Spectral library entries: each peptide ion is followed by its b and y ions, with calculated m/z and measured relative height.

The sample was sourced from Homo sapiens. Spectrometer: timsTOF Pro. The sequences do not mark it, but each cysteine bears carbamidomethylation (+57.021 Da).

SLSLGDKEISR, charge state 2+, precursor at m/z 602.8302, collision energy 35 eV
262.151/55[y2] 288.155/41[b3] 375.235/37[y3] 504.278/100[y4] 632.373/58[y5]
747.400/32[y6] 804.421/99[y7] 830.425/33[b8] 917.505/18[y8] 943.509/18[b9]
1004.537/38[y9]

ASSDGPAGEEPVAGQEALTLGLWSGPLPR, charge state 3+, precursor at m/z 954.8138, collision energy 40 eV
272.172/39[y2] 418.157/35[b5] 482.309/46[y4] 539.330/57[y5] 586.247/42[b7]
626.362/55[y6] 643.268/64[b8] 772.311/43[b9] 812.441/23[y7] 901.353/100[b10]
925.525/22[y8] 982.547/81[y9] 1095.631/33[y10] 1097.475/59[b12] 1168.512/38[b13]
1196.679/43[y11] 1309.763/48[y12] 1553.671/53[b17]

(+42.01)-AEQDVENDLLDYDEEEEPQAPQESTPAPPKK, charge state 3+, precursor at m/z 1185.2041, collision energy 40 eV
371.156/77[b3] 469.313/40[y4] 486.183/48[b4] 585.251/99[b5] 590.322/100[y11²⁺]
625.841/94[y12²⁺] 637.403/30[y6] 714.294/84[b6] 738.396/88[y14²⁺] 738.451/32[y7]
802.918/62[y15²⁺] 996.481/47[y18²⁺] 1193.040/50[y21²⁺] 1420.659/55[y25²⁺]